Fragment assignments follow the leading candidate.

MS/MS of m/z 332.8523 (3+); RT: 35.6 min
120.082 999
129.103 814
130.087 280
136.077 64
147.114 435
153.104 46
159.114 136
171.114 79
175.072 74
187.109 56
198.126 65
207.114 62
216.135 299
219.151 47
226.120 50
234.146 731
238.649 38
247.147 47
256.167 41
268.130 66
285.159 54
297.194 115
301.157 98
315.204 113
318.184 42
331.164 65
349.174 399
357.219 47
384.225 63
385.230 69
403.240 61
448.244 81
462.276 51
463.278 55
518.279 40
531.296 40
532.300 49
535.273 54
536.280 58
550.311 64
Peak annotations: 120.08 imm F | 129.10 y1-H2O | 234.15 y2 | 147.11 y1 | 349.17 y3 | 216.14 b2 | 130.09 y1-NH3 | 159.11 internal SV-CO | 297.19 b3-H2O | 315.20 b3 | 448.24 y4 | 198.13 b2-H2O | 331.16 y3-H2O | 187.11 internal SV | 535.27 y5 | 462.28 b4 | 219.15 internal VF-CO | 247.15 internal VF | 531.30 b5-H2O
Proposed peptide: SKVFSVDSK
Match confidence: confident, 99%
Modifications: none
Calculated monoisotopic mass: 995.5288 Da
Matched intensity: 80%

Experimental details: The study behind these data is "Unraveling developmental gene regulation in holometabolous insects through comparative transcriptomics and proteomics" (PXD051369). In terms of species, the sample is from Bombyx mori. Enzyme: trypsin. Fragmentation was carried out by HCD, with Orbitrap Exploris 480 as the instrument.